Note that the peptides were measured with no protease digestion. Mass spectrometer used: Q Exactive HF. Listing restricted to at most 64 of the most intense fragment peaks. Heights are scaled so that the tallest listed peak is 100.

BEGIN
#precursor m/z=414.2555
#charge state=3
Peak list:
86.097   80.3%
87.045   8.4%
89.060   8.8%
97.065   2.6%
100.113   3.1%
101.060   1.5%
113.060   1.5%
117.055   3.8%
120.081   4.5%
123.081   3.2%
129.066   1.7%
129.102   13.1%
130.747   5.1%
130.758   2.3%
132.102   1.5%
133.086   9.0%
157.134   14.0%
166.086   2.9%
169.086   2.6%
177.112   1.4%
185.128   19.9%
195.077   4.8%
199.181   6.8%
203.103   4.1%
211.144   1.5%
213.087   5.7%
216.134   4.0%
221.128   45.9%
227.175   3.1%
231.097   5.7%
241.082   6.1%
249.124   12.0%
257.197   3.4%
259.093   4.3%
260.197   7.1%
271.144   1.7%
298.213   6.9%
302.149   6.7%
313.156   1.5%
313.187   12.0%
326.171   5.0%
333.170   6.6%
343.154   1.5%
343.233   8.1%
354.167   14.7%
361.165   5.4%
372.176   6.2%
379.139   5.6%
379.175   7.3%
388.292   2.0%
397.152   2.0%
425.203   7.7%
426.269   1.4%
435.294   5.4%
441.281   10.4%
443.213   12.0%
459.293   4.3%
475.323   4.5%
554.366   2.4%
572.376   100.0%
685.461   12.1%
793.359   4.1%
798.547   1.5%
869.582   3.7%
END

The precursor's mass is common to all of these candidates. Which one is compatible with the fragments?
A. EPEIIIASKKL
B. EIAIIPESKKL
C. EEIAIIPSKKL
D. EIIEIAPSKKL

Answer: C
How many b and y ions match? 4 for A, 4 for B, 13 for C and 5 for D.

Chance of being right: 99%
Peaks accounted for: 572.376 y5, 86.097 L/I immonium, 185.128 internal IA, 354.167 b3-H2O, 157.134 internal IA-CO, 685.461 y6, 443.213 b4, 313.187 internal PSK, 441.281 internal PSKK, 343.233 y6++, 425.203 b4-H2O, 260.197 y2, 298.213 internal IAI, 199.181 internal II-CO, 372.176 b3, 241.082 b2-H2O, 231.097 a2, 435.294 y8++, 475.323 y4, 259.093 b2, 216.134 internal SK, 869.582 y8, 257.197 internal KK, 227.175 internal II, 554.366 y5-H2O, 388.292 y3, 132.102 y1, 798.547 y7, 211.144 internal IP, 426.269 internal IPSK